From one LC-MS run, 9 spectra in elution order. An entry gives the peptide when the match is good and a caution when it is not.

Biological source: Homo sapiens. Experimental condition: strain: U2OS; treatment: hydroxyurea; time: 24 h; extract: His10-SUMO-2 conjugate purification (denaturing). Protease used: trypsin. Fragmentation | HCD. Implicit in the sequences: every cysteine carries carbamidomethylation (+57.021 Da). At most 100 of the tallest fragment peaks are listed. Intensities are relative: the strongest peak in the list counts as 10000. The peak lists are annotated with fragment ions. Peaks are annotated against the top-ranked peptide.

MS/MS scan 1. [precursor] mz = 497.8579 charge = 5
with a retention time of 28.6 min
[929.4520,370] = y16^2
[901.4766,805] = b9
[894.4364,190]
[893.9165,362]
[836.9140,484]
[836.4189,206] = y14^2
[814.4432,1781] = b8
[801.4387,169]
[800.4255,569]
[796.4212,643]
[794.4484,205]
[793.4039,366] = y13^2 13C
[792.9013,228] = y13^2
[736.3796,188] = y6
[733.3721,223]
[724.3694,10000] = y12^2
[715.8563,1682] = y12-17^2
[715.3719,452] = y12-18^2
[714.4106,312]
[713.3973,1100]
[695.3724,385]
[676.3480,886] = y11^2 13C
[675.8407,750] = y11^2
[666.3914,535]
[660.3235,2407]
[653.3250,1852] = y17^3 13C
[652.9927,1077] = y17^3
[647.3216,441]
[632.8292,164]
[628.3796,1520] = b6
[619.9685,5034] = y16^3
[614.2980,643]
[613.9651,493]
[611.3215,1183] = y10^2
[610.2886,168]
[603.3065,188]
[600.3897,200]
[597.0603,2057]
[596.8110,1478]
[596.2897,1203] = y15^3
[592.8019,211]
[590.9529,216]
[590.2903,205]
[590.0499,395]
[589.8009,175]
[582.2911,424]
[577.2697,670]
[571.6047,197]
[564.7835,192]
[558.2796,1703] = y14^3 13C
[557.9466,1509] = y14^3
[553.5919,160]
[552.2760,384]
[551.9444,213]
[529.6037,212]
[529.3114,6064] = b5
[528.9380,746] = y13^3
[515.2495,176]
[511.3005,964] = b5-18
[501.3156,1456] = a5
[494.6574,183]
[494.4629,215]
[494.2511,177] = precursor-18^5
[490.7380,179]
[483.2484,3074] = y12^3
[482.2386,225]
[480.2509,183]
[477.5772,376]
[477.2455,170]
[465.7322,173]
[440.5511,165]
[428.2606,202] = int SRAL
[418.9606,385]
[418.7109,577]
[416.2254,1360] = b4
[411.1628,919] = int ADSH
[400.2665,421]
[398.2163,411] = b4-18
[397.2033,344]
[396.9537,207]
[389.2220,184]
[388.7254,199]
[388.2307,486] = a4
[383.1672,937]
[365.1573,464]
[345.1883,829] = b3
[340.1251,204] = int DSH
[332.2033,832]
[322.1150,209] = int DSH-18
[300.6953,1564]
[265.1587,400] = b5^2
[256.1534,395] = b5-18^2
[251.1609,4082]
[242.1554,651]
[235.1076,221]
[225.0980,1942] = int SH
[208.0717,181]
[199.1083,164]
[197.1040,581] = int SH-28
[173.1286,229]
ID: TSRALVADSHPESERISMRQSK
Conf.: very strong, 99%
Measured neutral mass: 2484.253 Da; Stretches of unproven order: T1-R3, S13-I16, S17-K22

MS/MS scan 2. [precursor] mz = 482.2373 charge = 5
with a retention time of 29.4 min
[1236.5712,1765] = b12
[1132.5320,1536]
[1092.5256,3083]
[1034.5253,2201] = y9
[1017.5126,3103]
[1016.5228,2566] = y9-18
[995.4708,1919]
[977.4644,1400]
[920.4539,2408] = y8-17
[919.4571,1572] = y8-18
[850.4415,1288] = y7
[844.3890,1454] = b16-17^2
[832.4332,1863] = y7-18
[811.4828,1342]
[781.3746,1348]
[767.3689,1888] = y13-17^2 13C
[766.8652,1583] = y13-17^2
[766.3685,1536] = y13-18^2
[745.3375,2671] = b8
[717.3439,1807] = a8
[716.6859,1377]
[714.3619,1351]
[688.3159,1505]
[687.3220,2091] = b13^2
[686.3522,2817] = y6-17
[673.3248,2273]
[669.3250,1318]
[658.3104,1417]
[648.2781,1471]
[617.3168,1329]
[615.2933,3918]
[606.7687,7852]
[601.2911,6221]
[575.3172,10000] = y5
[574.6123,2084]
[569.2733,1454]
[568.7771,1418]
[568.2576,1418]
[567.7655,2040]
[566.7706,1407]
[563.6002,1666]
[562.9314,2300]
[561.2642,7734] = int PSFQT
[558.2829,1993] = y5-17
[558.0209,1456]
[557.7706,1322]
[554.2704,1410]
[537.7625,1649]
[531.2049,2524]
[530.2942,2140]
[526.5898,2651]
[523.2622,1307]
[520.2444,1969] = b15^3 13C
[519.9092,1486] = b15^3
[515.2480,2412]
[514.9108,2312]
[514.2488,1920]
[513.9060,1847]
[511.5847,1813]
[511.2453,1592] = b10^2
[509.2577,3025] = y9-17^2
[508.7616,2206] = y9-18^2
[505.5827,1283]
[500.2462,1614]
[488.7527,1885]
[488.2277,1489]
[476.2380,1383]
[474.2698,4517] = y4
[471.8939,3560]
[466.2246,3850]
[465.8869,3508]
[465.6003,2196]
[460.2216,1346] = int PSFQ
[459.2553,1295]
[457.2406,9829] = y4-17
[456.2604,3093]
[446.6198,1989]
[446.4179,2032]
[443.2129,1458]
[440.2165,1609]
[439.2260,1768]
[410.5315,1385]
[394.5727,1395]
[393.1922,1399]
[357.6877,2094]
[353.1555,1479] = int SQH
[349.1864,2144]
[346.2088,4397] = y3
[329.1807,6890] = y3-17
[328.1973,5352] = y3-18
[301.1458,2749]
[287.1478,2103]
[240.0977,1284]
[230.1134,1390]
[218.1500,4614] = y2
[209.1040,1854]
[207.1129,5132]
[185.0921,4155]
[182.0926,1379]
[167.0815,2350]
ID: SGPSAHAHLYSQHPSFQTQQAK
Conf.: strong, 90%
Measured neutral mass: 2406.150 Da; Stretches of unproven order: S1-H8, L9-Y10, S11-Q12, P14-S15, F16-Q17, A21-K22

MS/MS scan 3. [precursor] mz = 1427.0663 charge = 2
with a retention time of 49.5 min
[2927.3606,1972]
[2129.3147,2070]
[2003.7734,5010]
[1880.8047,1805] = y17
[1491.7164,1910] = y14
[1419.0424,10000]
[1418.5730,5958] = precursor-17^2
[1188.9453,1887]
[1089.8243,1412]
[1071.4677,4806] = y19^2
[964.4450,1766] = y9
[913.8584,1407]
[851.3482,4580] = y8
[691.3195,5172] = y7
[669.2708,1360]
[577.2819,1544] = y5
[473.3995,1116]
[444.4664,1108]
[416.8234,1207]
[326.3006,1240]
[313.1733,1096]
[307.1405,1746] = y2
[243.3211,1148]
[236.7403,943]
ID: FCECDNFNCDRSNGLICGGNGVCK
Conf.: strong, 90%
Measured neutral mass: 2852.118 Da; Stretches of unproven order: F1-D5, N6-F7, N8-D10, R11-L15, N20-V22, C23-K24

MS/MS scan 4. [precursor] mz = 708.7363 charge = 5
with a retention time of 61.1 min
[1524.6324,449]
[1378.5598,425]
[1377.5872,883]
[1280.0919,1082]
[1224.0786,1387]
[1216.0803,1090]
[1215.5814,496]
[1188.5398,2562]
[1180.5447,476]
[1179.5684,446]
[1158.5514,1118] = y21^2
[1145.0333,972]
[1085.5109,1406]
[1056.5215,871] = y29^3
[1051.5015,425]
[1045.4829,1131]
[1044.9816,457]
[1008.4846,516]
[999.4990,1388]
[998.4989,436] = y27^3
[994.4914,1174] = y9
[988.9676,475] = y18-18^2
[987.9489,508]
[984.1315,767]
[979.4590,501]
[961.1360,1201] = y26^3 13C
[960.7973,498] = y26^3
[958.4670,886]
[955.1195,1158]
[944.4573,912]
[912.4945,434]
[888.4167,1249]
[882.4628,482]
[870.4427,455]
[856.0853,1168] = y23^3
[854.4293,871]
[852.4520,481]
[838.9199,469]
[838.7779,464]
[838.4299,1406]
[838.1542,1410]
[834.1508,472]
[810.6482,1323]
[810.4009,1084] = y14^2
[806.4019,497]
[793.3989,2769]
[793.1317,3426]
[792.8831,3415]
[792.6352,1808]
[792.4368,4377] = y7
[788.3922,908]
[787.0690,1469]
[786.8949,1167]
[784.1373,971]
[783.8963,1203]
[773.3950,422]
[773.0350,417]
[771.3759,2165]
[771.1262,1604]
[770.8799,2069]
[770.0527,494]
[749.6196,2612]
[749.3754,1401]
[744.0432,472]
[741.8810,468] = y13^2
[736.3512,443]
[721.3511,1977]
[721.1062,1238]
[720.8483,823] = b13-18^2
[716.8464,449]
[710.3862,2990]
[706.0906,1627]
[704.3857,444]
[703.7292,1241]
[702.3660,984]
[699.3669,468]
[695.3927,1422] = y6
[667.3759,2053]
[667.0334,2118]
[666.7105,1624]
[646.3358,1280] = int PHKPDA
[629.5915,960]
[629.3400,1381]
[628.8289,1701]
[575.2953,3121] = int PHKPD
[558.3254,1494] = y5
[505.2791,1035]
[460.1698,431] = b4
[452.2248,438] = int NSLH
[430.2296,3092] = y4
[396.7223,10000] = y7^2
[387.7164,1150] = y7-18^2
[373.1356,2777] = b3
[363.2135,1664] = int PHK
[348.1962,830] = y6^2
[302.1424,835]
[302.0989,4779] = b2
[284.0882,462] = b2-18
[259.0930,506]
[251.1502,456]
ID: [Carbamyl]-EEASSLNSLHLFSSSSNSHNNFISDPHKPDAK
Conf.: strong, 90%
Measured neutral mass: 3538.645 Da; Stretches of unproven order: E1-E2, N7-L9, H10-L11, F12-S18, N20-I23, S24-D25, P29-K32

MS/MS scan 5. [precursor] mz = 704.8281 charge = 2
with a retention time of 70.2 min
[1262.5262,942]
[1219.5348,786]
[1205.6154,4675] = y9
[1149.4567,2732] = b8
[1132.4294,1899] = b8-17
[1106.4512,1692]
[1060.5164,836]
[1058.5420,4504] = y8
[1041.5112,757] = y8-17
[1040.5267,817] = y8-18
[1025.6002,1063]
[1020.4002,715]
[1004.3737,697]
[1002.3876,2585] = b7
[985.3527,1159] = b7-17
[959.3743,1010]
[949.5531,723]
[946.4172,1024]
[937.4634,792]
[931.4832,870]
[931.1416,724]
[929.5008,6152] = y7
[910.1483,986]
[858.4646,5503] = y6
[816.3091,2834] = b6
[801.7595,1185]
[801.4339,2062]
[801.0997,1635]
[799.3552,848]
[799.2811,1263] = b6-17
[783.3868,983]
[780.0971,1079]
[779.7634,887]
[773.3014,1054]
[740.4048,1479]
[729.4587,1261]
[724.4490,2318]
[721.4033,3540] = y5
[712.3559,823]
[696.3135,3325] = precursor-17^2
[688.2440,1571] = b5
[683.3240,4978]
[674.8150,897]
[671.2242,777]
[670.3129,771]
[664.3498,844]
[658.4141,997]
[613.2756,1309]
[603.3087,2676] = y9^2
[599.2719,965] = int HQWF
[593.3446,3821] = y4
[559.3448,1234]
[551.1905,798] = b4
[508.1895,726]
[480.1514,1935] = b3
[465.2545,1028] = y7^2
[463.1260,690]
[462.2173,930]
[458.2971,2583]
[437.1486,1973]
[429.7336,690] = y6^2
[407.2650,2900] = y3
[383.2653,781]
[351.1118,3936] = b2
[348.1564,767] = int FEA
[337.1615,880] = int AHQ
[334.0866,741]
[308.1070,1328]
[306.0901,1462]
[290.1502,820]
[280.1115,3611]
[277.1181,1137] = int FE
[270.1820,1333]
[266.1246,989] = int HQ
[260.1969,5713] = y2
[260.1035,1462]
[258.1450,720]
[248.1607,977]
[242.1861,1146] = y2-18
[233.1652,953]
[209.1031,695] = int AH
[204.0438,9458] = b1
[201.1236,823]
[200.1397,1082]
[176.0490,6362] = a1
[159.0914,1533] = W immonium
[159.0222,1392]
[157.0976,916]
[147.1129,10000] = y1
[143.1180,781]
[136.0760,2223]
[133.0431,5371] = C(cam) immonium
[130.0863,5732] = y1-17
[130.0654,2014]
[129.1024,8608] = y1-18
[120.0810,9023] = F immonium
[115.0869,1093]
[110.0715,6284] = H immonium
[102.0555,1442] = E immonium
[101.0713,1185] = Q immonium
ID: [Carbamyl]-CFEAHQWFLK
Conf.: very strong, 99%
Measured neutral mass: 1407.642 Da; Stretches of unproven order: none

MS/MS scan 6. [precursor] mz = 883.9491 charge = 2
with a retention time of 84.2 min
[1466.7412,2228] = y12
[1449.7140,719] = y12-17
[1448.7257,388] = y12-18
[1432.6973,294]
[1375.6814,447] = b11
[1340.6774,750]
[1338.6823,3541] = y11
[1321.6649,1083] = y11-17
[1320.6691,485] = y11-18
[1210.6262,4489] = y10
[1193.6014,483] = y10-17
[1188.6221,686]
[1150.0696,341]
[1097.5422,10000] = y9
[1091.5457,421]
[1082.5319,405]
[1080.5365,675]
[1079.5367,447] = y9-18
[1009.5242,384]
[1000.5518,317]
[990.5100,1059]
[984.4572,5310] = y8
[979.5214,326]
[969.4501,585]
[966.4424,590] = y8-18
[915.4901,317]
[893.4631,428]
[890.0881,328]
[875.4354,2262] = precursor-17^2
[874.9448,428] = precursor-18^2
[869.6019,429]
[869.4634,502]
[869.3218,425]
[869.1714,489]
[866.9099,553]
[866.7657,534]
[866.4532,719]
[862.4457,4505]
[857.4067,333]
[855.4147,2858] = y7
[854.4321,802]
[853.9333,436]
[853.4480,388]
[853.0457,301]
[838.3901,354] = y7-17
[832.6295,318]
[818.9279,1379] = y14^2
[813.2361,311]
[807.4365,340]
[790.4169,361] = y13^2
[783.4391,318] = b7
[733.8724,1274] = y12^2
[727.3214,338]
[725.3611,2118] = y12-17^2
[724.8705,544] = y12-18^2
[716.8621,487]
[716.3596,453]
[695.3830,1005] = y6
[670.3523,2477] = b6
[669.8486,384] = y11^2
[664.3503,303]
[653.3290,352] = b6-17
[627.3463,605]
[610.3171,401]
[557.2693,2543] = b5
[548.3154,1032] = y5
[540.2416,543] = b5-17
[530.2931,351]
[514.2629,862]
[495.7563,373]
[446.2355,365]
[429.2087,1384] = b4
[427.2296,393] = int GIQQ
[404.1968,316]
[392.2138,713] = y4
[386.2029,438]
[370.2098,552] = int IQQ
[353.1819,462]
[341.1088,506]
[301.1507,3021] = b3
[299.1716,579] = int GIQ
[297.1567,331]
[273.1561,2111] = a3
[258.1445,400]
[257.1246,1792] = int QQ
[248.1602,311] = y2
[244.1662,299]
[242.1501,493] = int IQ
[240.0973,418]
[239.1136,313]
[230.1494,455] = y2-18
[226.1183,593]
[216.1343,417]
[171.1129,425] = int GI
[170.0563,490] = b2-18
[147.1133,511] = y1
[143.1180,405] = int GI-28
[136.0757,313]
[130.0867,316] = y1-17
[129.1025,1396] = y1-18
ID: [Carbamyl]-SGIQQIIECFRSGTK
Conf.: very strong, 99%
Measured neutral mass: 1765.884 Da; Stretches of unproven order: S12-G13

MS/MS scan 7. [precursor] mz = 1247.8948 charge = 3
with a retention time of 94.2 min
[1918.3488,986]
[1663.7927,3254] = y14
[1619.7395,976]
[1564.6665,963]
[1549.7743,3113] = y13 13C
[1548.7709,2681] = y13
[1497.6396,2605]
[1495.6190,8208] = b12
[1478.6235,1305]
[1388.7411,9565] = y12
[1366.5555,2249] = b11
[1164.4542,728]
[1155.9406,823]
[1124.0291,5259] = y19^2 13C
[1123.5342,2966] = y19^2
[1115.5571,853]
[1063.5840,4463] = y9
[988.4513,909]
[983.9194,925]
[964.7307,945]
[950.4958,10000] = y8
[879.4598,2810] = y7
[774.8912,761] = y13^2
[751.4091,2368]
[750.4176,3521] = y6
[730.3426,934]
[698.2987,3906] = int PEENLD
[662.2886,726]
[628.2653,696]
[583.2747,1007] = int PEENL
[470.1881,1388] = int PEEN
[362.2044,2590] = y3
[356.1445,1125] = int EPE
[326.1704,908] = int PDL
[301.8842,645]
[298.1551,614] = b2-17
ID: WKGFSDEDNTWEPEENLDCPDLIAEFLQSQK at M+1
Conf.: weak, 50%
Could also be: WKGFSDEDNTWEPEEN[Deamidated]LDCPDLIAEFLQSQK, very weak, 35%
Measured neutral mass: 3740.663 Da (M+1 peak)

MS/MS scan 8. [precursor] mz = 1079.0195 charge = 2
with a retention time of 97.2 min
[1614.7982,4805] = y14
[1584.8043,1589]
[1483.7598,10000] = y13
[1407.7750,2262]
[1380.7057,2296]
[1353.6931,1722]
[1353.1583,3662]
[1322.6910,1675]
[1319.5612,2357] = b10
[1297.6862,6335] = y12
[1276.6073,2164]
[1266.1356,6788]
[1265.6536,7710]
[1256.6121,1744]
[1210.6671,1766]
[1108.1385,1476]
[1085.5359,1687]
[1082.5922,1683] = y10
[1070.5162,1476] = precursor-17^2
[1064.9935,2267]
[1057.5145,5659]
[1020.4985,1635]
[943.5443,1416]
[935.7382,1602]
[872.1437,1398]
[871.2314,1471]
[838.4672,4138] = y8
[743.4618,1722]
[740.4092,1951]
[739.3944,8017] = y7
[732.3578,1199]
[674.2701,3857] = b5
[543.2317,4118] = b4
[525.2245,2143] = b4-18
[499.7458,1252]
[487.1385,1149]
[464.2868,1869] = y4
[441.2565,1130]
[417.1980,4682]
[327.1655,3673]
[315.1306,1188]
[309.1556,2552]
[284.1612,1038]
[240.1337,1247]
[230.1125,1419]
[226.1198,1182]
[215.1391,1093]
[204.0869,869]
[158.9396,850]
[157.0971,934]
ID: [Carbamyl]-FQSHMWSQMLVSTSGFLK
Conf.: strong, 90%
Measured neutral mass: 2156.024 Da; Stretches of unproven order: F1-H4, S7-Q8, M9-L10, S12-S14, G15-K18

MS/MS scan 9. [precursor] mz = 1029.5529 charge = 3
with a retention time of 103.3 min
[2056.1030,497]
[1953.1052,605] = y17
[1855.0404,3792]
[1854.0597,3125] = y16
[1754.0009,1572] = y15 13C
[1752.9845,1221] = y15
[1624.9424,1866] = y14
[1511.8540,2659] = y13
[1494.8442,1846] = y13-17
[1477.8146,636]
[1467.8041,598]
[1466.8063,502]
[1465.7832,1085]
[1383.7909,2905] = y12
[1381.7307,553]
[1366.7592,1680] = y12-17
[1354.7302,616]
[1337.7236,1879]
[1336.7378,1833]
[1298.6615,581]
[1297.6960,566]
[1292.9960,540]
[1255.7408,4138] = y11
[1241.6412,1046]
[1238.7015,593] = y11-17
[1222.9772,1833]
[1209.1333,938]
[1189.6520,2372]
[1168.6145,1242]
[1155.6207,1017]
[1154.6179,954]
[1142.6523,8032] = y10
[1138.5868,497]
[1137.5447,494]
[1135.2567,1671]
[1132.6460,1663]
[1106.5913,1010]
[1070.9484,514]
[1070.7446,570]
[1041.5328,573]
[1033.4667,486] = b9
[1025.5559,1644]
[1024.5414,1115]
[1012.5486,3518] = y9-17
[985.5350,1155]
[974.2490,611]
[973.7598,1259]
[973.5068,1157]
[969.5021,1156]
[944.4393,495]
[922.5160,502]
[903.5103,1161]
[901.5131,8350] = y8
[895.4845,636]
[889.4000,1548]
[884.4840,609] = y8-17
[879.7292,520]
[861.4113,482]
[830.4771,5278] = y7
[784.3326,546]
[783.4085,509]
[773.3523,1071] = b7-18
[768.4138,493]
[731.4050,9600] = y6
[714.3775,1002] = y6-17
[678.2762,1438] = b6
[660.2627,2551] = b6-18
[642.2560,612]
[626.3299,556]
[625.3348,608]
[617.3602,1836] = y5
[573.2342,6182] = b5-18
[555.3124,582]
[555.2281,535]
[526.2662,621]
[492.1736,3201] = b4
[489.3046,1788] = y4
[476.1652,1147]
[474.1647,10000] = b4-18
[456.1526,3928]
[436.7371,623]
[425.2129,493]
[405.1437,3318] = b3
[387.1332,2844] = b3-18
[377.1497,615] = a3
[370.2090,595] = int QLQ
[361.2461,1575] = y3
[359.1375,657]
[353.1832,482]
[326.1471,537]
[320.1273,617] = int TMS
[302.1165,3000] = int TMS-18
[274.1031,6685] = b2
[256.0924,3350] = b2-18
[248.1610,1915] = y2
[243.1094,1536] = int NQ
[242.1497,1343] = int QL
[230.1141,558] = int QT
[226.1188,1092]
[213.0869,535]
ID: [Carbamyl]-ETMSVSLNQTVTQLQQLLQAVNQQLTK
Conf.: strong, 90%
Measured neutral mass: 3085.637 Da; Stretches of unproven order: E1-T2, V5-S6, L7-Q9, L18-Q19, T26-K27